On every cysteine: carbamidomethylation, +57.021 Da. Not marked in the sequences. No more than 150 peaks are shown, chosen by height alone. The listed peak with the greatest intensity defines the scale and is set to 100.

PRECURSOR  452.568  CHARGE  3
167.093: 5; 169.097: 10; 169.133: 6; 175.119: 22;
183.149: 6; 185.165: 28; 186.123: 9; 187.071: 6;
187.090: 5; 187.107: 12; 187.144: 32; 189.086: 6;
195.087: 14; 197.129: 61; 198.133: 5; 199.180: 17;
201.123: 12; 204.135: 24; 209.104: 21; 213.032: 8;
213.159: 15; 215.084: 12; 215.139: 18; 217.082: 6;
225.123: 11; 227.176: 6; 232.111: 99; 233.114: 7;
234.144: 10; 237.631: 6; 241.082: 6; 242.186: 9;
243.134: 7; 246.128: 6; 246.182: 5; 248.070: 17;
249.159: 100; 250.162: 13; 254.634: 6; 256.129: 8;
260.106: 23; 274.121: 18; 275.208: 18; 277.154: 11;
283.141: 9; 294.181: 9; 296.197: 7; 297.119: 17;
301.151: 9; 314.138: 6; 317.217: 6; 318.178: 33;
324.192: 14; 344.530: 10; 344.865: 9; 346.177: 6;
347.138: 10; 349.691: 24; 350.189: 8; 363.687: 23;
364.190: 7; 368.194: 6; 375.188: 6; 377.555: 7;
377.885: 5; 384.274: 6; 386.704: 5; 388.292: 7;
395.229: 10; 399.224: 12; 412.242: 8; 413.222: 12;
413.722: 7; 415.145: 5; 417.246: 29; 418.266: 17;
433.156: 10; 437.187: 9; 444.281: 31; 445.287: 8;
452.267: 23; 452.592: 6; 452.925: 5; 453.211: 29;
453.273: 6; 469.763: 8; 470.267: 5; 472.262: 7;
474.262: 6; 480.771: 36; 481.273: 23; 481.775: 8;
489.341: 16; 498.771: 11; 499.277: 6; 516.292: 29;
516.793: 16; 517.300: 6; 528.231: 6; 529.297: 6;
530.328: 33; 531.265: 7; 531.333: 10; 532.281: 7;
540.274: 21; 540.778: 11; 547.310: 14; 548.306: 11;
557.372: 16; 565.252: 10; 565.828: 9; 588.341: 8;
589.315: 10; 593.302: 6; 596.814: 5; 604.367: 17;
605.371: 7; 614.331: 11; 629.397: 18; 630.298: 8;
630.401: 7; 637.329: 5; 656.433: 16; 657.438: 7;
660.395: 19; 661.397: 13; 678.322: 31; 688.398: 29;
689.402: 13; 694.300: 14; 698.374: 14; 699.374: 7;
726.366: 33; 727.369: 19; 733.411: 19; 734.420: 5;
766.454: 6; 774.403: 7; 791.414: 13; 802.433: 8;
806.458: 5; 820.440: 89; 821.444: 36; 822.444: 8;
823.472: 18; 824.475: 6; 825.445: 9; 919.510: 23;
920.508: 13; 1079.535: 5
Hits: {"YLCVSEDTLKK": "99%"}
Modified residues: only the fixed ones; Formula: C59H98N14O20S; Intensity explained: 22%; Stretches of unproven order: none
Explained peaks:
249.159 → a_2
250.162 → a_2 isotope
275.208 → y_2
277.154 → b_2
347.138 → CVS internal
388.292 → y_3
433.156 → SEDT internal
437.187 → b_3
489.341 → y_4
531.265 → y_9-H2O^2
540.274 → y_9^2
540.778 → y_9^2 isotope
596.814 → y_10^2
604.367 → y_5
605.371 → y_5 isotope
733.411 → y_6
734.420 → y_6 isotope
802.433 → y_7-H2O
820.440 → y_7
821.444 → y_7 isotope
822.444 → y_7 2nd isotope
919.510 → y_8
920.508 → y_8 isotope
1079.535 → y_9

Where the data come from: Sample species: Aquifex aeolicus. Experimental condition: strain: VF5; material: cells; medium: SME mineral medium with thiosulfate under H2/CO2; time: late exponential phase; extract: total protein extract (5% SDS), S-Trap digestion. Cleaved with trypsin. Setup: Q Exactive, HCD.